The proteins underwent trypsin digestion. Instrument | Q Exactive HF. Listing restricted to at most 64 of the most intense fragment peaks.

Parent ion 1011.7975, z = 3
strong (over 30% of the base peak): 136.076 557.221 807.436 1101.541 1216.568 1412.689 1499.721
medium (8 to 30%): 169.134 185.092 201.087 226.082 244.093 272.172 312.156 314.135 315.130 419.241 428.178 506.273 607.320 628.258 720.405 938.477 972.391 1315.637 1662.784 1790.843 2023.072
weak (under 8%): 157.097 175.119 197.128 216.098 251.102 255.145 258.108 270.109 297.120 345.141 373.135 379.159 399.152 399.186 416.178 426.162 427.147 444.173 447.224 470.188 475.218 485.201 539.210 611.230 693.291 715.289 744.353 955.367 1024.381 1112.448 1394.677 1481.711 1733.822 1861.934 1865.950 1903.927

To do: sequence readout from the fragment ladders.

The precursor at m/z 1011.7975, charge 3+, has a neutral mass of 3032.371 Da.

y ladder from the C-terminus, baseline water + proton = 19.018:
y1 175.119: +156.101 = R
y2 272.172: +97.053 = P
y3 419.241: +147.069 = F
y4 506.273: +87.032 = S
y5 607.320: +101.047 = T
y6 720.405: +113.085 = L/I
y7 807.436: +87.031 = S
y8 938.477: +131.041 = M
y9 1101.541: +163.064 = Y
y10 1216.568: +115.027 = D
y11 1315.637: +99.069 = V
y12 1412.689: +97.052 = P
y13 1499.721: +87.032 = S
y14 1662.784: +163.063 = Y
y15 1733.822: +71.038 = A
y16 1790.843: +57.021 = G
y17 1903.927: +113.084 = L/I
Interval from the last y ion to the full peptide (MH+): 1129.45 = a gap, not read here

Take a proton (1.007) as the start and read the b series from the N-terminus:
b2 185.092: +184.085 = tentatively P + S, order unknown
b3 314.135: +129.043 = E
b4 428.178: +114.043 = N
b5 557.221: +129.043 = E
b6 628.258: +71.037 = A
b7 715.289: +87.031 = S
b9 972.391: +257.102 = tentatively A + W, or C(+57.02) + P, or E + Q, order unknown

Joining the ladders at b 972.391 and y 1903.927: 158.07 = tentatively A + S, or G + T, order unknown

Together the steps give [184.085 Da]ENEAS[257.102 Da][158.07 Da]LGAYSPVDYMSLTSFPR, with each open stretch written as its mass. Mass does not tell L from I, so L stands for either.

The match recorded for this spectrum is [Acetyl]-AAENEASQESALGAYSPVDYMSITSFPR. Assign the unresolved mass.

The gap of 184.085 is [Acetyl]-AA, calculated 184.085.
The gap of 257.102 is QE, calculated 257.101.
The gap of 158.07 is SA, calculated 158.069.
Total: 3032.371 Da calculated, 3032.371 Da from the precursor.

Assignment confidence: confident, 99%
Fragment annotation: y12 = 1412.689; y10 = 1216.568; y9 = 1101.541; y13 = 1499.721; b5 = 557.221; y7 = 807.436; imm Y = 136.076; y8 = 938.477; y5 = 607.320; y14 = 1662.784; b2 = 185.092; internal EN = 244.093; internal AE = 201.087; internal AEN = 315.130; y16 = 1790.843; y2 = 272.172; b6 = 628.258; internal PVD = 312.156; y11 = 1315.637; b9 = 972.391; b3 = 314.135; internal PV-CO = 169.134; y6 = 720.405; y4 = 506.273; internal EN-H2O = 226.082; b4 = 428.178; y3 = 419.241; internal AENE = 444.173; y2-NH3 = 255.145; internal SPVD = 399.186; internal PVDY = 475.218; b7 = 715.289; internal SQ = 216.098; y12-H2O = 1394.677; internal EASQ = 416.178; y15 = 1733.822; a2 = 157.097; internal PV = 197.128; internal SQE = 345.141; y1 = 175.119; internal YS = 251.102; internal YSPV = 447.224; internal ENE = 373.135; internal AEN-H2O = 297.120; b6-NH3 = 611.230; b5-H2O = 539.210; internal GAYS = 379.159; y17 = 1903.927; internal PVDYMS = 693.291; y13-H2O = 1481.711; b9-NH3 = 955.367; internal QE = 258.108; b11-H2O = 1112.448